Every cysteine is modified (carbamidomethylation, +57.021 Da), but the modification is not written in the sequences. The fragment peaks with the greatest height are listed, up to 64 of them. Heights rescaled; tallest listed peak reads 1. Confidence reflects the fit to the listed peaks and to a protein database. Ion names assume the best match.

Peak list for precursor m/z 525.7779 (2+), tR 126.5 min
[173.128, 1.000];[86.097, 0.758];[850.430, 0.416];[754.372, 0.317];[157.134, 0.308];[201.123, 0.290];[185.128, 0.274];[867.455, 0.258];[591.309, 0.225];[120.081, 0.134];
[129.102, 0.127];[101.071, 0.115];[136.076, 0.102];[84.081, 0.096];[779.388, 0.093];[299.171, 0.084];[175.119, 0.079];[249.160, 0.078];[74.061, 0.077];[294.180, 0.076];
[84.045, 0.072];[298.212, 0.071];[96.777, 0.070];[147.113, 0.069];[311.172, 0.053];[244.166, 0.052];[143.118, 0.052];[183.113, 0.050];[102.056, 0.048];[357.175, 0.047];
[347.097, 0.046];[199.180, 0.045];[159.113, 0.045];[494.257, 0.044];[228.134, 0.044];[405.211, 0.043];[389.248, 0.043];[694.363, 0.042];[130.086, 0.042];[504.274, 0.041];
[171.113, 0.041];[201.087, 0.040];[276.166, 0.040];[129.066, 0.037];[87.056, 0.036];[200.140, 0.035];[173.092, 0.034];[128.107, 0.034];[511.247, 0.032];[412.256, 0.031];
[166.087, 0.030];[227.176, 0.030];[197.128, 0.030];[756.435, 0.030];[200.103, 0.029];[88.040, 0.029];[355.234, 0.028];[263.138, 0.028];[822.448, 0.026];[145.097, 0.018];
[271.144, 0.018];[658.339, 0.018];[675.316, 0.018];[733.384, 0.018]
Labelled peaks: 147.113 (y1 +K), 294.180 (y2 +F), 494.257 (y4 +AE), 779.388 (y7 +GS[+27.9949]I), 850.430 (y8 +A), 201.123 (b2 +TV), 129.102 (y1-18), 130.086 (y1-17), 405.211 (y3-18), 183.113 (b2-18), 311.172 (b4-18), 74.061 (a1), 173.128 (a2), 244.166 (a3), 101.071 (internal AG-28), 129.066 (internal AG), 143.118 (internal VA-28), 157.134 (internal IA-28), 171.113 (internal VA), 173.092 (internal AE-28), 185.128 (internal IA), 201.087 (internal AE), 228.134 (internal VAG), 357.175 (internal AGS[+27.9949]I), 84.045 (imm. E-18), 84.081 (imm. K-17), 86.097 (imm. L/I), 102.056 (imm. E), 120.081 (imm. F)
Match: TVAGS[+27.9949]IAEFK
Confidence in the match: 0.65
Other contenders: other - 0.35

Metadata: Experimental condition: organism: Synechococcus; treatment: cyanophage infection. Digested with trypsin. MS/MS on Q Exactive, fragmentation by HCD.